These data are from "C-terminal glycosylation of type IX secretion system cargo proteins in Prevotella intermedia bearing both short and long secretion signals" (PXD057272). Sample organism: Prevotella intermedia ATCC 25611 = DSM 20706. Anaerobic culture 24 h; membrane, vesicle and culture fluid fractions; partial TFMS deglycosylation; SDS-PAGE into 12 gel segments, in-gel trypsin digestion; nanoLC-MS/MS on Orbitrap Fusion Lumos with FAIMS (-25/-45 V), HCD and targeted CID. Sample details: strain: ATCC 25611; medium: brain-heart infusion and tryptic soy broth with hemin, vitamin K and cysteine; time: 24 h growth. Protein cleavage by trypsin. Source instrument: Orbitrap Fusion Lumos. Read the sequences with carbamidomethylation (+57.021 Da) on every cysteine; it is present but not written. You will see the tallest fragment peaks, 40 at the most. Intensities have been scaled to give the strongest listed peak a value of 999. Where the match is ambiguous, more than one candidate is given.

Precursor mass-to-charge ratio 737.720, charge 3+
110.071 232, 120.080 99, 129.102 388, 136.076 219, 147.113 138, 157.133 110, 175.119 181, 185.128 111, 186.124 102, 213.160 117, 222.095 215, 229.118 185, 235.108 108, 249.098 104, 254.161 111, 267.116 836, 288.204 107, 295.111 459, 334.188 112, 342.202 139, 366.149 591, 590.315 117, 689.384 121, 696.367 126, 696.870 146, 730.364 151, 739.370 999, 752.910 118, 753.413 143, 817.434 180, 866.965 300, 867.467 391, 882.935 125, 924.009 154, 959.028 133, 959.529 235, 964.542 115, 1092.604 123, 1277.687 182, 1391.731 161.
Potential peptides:
  MYAIVEINGQQFKVEEGKK (almost certain)
Formula: C99H159N25O30S | Matched intensity: 71% | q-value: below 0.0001 | Protein: Large ribosomal subunit protein bL21 (rplU, A0A0T7ANU1) | Position in protein: 15-33 | Measured neutral mass: 2210.138 Da | Order not fixed by the main ion series: M1-Y2, G9-Q10, F12-K13, E15-K18
Interpreted peaks:
147.113: y1
590.315: y5
689.384: y6
964.542: y8
1092.604: y9
1277.687: y11
1391.731: y12
696.367: y12++
752.910: y13++
817.434: y14++
866.965: y15++
959.028: y17++
295.111: b2
366.149: b3
129.102: y1-H2O
267.116: a2
157.133: int. AI-CO
185.128: int. AI
186.124: int. GK
213.160: int. IV
229.118: int. VE
235.108: int. YA
342.202: int. IVE
120.080: imm. F
136.076: imm. Y
696.870: y12++ isotope
753.413: y13++ isotope
867.467: y15++ isotope
959.529: y17++ isotope